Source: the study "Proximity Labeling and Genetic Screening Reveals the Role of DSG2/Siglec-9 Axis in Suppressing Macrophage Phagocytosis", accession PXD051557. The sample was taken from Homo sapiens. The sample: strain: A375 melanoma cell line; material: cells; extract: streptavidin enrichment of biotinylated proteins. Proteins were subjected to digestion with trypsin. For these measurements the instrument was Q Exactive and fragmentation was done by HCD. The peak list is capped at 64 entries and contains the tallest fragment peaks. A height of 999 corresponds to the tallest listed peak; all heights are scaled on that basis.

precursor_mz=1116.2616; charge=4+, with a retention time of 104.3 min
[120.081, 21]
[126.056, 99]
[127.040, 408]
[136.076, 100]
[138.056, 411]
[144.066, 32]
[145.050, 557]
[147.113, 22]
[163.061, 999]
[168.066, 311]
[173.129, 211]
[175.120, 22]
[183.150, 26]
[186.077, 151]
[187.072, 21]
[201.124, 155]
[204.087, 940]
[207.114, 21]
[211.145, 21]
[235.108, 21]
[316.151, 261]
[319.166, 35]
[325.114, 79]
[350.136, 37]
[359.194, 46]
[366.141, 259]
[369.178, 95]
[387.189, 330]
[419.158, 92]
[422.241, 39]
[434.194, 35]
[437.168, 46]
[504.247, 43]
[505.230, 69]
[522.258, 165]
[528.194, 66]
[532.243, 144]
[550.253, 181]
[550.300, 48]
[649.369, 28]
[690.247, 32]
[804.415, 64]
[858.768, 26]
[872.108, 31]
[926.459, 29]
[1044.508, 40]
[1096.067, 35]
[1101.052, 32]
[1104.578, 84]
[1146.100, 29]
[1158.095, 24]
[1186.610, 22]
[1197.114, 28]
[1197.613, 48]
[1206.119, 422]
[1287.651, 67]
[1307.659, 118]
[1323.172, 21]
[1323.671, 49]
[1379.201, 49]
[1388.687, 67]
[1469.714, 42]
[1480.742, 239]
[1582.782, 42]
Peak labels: Imm-F = 120.081, Imm-Y = 136.076, oxonium HexNAc fragment = 138.056, oxonium HexNAc fragment = 144.066, y1 = 147.113, oxonium HexNAc-2H2O = 168.066, a2 = 173.129, internal PI-CO = 183.150, oxonium HexNAc-H2O = 186.077, internal DA = 187.072, b2 = 201.124, oxonium HexNAc = 204.087, internal AY-CO = 207.114, internal PI = 211.145, internal AY = 235.108, b3 = 316.151, internal DAY = 350.136, a4 = 359.194, oxonium HexHexNAc = 366.141, b4-H2O = 369.178, b4 = 387.189, y3 = 422.241, internal EVQF = 504.247, a5 = 522.258, oxonium Hex2HexNAc = 528.194, b5-H2O = 532.243, b5 = 550.253, y4 = 550.300, y5 = 649.369, y19-NH3²⁺ = 1096.067, y19²⁺ = 1104.578, b11 = 1186.610, Y0²⁺ = 1379.201, Y1²⁺ = 1480.742
Candidates:
- SLDAYPILNQAQALEN[+1704.6347]HTEVQFQK, 90%
PTMs: an N-glycan of composition HexNAc6Hex3 on N16
Mass error: +1.3 ppm
Cleavages seen: 9 of 23
Source protein: Integrin alpha-3 (ITGA3, P26006)
Protein positions: 590-613
Organism: Homo sapiens
Measured neutral mass: 4461.017 Da